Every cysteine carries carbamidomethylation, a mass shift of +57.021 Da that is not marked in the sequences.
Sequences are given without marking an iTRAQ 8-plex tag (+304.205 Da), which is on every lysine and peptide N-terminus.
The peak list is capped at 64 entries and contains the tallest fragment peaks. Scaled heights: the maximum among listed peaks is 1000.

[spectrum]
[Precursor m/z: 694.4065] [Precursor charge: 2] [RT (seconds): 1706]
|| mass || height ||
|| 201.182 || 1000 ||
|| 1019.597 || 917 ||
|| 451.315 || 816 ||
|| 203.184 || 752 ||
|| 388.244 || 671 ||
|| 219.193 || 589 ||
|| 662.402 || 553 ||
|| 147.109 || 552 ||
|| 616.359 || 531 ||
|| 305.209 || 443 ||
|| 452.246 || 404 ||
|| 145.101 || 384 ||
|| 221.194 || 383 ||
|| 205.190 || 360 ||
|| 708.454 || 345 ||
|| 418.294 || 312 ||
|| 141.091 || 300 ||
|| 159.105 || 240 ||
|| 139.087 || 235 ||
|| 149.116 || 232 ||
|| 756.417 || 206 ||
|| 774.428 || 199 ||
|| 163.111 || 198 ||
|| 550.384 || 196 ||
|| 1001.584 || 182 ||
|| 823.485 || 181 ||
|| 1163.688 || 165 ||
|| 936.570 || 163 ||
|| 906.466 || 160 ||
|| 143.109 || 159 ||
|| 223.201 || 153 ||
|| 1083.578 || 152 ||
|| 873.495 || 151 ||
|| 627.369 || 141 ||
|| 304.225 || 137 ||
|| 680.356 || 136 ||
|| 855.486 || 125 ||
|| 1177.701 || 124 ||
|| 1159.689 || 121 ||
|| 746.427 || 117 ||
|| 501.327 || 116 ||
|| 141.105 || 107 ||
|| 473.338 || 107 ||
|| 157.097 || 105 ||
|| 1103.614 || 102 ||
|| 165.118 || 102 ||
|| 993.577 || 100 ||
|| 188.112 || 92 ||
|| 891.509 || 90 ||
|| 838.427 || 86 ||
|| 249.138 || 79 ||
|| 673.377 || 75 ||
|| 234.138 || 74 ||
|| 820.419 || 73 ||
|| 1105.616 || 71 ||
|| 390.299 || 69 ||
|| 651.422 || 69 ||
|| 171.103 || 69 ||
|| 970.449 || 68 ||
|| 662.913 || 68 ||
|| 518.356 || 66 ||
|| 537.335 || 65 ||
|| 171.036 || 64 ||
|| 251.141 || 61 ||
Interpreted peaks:
m/z 451.315: y(1)
m/z 452.246: b(1)
m/z 537.335: a(2)
m/z 550.384: y(2)
m/z 616.359: b(3)-CH4SO
m/z 651.422: y(3)
m/z 662.402: precursor-CH4SO++
m/z 673.377: b(4)-CH4SO
m/z 680.356: b(3)
m/z 708.454: y(4)
m/z 774.428: b(5)-CH4SO
m/z 820.419: b(5)-H2O
m/z 823.485: y(5)
m/z 838.427: b(5)
m/z 873.495: b(6)-CH4SO
m/z 936.570: y(6)
Best match: M(+15.99)LDGTVK (confidence 0.99)
Formula: C46[13C]14H106N14[15N]2O18S
Calculated monoisotopic mass: 1386.8002 Da
Precursor mass error: -1.3 ppm
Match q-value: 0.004
Measured neutral mass: 1386.798 Da
Order not fixed by the main ion series: none

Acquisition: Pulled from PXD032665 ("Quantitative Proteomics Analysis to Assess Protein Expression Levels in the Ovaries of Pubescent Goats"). The sample under study is from Capra hircus. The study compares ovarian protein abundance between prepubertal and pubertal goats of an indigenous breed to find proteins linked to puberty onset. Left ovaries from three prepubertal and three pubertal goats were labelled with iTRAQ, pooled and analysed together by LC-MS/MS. Recorded for this sample: strain: Anhui white goat; material: ovary; itraq mix: prepubertal and pubertal ovaries. Peptides were generated by digestion with trypsin. The mass spectrometer used for acquisition was Q Exactive HF.